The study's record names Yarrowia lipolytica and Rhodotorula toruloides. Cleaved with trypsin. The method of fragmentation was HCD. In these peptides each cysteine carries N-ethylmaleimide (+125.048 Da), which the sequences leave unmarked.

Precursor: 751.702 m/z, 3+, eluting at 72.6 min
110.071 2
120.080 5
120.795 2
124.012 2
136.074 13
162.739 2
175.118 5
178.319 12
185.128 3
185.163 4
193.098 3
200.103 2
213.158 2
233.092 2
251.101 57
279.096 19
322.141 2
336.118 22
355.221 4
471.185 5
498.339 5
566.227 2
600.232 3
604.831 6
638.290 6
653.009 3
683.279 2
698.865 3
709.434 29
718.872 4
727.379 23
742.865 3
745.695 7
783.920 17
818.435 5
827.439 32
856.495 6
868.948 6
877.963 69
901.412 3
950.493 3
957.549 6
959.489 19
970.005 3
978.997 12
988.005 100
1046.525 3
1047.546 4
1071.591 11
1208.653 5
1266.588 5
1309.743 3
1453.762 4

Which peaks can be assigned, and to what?
y1 175.118, y4 498.339, y6 709.434, y6^2+ 355.221, y7 856.495, y8 957.549, y9 1071.591, y10 1208.653, y10^2+ 604.831, y12^2+ 698.865, y13 1453.762, y13^2+ 727.379, y14^2+ 783.920, y15^2+ 827.439, y16^2+ 877.963, y17^2+ 959.489, y18^2+ 988.005, b2 279.096, b3 336.118, b5 600.232, y13-NH3^2+ 718.872, y15-H2O^2+ 818.435, y16-H2O^2+ 868.948, y17-H2O^2+ 950.493, y18-H2O^2+ 978.997, a2 251.101, precursor-H2O^3+ 745.695, GYT internal 322.141, imm H 110.071, imm F 120.080, imm Y 136.074

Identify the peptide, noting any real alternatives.
DYGYTSLGSTHNTFPNPLLR (99%)

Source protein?
FAD synthase (FGENESH: predicted gene_17.5, A0A0K3CVG3, Rhodotorula toruloides), residues 248 to 267 (not unique: other genes encoding it, 2).

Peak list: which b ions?
b2, b3 and b5.